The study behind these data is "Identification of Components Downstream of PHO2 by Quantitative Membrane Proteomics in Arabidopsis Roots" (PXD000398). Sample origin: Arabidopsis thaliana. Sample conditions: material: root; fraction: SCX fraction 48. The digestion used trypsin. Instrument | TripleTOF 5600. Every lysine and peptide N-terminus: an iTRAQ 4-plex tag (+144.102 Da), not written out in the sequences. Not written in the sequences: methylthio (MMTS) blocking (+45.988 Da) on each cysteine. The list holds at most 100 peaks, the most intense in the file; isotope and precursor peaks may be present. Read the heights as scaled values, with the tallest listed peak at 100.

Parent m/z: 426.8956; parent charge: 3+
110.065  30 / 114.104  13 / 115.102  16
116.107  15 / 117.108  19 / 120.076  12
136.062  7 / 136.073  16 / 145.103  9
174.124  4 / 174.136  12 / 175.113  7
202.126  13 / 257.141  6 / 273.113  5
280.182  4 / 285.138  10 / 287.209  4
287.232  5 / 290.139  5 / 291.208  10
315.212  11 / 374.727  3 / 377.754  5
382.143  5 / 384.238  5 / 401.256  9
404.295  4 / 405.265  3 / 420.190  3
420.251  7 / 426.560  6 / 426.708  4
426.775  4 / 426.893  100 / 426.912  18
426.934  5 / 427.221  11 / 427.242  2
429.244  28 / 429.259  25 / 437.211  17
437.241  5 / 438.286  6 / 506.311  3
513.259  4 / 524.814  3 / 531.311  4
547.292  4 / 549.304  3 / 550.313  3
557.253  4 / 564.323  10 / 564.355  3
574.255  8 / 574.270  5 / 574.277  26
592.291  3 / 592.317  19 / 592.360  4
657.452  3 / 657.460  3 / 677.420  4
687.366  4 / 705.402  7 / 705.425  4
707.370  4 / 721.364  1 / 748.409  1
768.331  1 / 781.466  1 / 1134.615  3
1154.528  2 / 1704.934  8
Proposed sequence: GLNYLHFDR
Estimated probability: 99%
Runners-up: none found
Modified residues: only the fixed ones | Explained intensity: 48% | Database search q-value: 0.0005 | Precursor neutral mass: 1277.665 Da | Residues whose order the peaks leave open: G1-L2, D8-R9
Peak identities:
114.104 → tag reporter
115.102 → tag reporter
116.107 → tag reporter
117.108 → tag reporter
136.073 → immonium Y
174.136 → a1
273.113 → y2-NH3
290.139 → y2
315.212 → b2
401.256 → a3
420.190 → y3-NH3
426.893 → precursor+++
429.259 → b3
437.211 → y3
557.253 → y4-NH3
564.323 → a4
574.270 → y4
592.317 → b4
687.366 → y5
705.402 → b5